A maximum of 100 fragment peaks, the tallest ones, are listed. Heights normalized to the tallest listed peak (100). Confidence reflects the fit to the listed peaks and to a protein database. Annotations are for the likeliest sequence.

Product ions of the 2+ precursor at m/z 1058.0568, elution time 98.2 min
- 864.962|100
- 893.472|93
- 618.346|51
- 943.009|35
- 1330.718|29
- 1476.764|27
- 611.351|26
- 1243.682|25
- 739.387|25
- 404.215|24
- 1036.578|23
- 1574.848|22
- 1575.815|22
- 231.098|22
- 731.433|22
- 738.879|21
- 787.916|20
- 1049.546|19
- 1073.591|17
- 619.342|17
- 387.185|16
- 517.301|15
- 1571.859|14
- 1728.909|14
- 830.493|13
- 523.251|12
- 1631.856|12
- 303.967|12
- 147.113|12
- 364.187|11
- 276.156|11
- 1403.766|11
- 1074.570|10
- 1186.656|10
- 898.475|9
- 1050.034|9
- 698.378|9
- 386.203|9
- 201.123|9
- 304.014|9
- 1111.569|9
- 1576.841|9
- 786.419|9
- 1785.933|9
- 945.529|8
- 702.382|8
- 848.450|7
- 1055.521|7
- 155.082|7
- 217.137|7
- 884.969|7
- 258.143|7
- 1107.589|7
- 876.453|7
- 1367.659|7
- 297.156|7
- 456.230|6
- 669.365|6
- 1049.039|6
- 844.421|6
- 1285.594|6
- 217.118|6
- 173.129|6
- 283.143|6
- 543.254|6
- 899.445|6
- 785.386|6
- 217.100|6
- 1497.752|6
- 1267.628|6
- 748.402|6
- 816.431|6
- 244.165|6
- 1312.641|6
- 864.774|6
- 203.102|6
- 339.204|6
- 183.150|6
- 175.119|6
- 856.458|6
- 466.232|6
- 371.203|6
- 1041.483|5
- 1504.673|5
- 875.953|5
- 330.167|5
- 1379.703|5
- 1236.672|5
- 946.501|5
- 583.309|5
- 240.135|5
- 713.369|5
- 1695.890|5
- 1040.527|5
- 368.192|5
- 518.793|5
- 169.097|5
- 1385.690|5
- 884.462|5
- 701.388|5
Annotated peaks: 147.113 y1+ | 155.082 internal GP | 203.102 a2+ | 231.098 b2+ | 258.143 y2-H2O+ | 276.156 y2+ | 330.167 b3+ | 386.203 y3-H2O+ | 387.185 b4+ | 404.215 y3+ | 466.232 b5-H2O+ | 517.301 y4+ | 523.251 b6-H2O+ | 543.254 internal PGPFSG | 618.346 y5+ | 731.433 y6+ | 739.387 y13++ | 785.386 b8+ | 787.916 y14++ | 816.431 y15++ | 830.493 y7+ | 856.458 y16-NH3++ | 864.962 y16++ | 884.462 y17-H2O++ | 884.969 y17-NH3++ | 893.472 y17++ | 943.009 y18++ | 945.529 y8+ | 1049.039 p-H2O++ | 1049.546 p-NH3++ | 1073.591 y9+ | 1186.656 y10+ | 1243.682 y11+ | 1285.594 b13+ | 1330.718 y12+ | 1367.659 b14-NH3+ | 1497.752 b15+ | 1574.848 y14+ | 1631.856 y15+ | 1728.909 y16+ | 1785.933 y17+
ID: TEVGPGPFSGLQDVITLQEK
Assignment confidence: 0.99
PTMs: none; Calculated mass: 2114.0895 Da; Mass error: +4.5 ppm; Backbone bonds with an ion: 18 of 19; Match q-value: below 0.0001; Species: Bos taurus; Stretches of unproven order: T1-E2

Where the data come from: Species: Bos taurus. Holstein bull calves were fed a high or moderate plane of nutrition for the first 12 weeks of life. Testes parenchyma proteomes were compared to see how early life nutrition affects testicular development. Sample details: material: testes parenchyma. Peptides were generated by digestion with trypsin. Acquisition details: instrument Q Exactive, fragmentation HCD.